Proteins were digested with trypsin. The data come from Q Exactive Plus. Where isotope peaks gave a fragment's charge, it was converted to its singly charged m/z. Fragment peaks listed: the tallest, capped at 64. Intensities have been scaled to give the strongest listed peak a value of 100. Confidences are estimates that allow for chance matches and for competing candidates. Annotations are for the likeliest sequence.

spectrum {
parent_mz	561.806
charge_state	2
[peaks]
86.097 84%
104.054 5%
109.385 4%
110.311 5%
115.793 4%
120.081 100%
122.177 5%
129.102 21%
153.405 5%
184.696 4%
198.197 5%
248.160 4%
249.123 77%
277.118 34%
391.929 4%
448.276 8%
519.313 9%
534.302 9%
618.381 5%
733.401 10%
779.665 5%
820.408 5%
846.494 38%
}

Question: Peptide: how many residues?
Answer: 10 residues long.

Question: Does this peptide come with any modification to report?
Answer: No modification to report.

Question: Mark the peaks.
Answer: 120.081 = F immonium | 86.097 = L/I immonium | 249.123 = a2 | 846.494 = y8 | 277.118 = b2 | 129.102 = y1-H2O | 519.313 = y5 | 448.276 = y4 | 618.381 = y6 | 248.160 = y2

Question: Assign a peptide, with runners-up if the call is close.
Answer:
- FEIDVASLTK, 99%

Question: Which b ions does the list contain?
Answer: b2.

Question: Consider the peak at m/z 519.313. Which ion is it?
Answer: The peak at m/z 519.313 belongs to y5, i.e. the last 5 residues (ASLTK), charge 1+.

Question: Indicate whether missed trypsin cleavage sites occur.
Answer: Zero missed sites.

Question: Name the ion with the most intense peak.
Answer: The m/z 120.081 peak is F immonium, meaning the immonium ion of phenylalanine.